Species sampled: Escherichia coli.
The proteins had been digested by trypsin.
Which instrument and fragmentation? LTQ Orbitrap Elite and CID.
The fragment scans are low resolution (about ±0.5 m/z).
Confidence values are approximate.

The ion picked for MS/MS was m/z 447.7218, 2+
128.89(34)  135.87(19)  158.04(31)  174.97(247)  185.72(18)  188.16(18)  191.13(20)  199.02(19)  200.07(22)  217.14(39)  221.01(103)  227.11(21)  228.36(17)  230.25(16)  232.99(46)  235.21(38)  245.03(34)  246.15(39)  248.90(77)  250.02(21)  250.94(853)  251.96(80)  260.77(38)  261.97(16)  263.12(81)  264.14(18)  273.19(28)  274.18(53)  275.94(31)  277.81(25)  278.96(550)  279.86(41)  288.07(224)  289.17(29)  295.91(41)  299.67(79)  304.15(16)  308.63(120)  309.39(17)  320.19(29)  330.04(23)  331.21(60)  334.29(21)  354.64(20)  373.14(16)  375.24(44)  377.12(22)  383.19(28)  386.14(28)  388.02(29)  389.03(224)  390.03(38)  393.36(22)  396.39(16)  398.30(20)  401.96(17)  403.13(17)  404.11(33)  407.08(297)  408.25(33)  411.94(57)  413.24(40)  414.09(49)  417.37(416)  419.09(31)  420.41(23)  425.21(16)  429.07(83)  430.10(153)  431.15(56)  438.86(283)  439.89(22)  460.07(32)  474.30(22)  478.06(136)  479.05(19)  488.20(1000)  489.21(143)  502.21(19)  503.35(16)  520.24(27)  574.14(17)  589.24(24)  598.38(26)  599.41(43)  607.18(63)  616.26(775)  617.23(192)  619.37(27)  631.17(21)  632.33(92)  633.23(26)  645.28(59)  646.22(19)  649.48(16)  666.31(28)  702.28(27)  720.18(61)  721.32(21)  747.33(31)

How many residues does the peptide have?
Number of residues: 7.

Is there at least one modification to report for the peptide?
No modifications to list.

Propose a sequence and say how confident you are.
DYQAELR
Confidence: 99%

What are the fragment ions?
174.97 [y1 +R] | 288.07 [y2 +L] | 488.20 [y4 +AE] | 616.26 [y5 +Q] | 308.63 [y5 2+] | 278.96 [b2 +DY] | 407.08 [b3 +Q] | 478.06 [b4 +A] | 607.18 [b5 +E] | 720.18 [b6 +L] | 158.04 [y1-NH3] | 389.03 [b3-H2O] | 460.07 [b4-H2O] | 702.28 [b6-H2O] | 250.94 [a2] | 438.86 [precursor-H2O 2+] | 408.25 [b3 isotope] | 479.05 [b4 isotope] | 489.21 [y4 isotope] | 617.23 [y5 isotope] | 721.32 [b6 isotope]

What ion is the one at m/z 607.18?
m/z 607.18 is b5: the first 5 residues (DYQAE), charge 1+.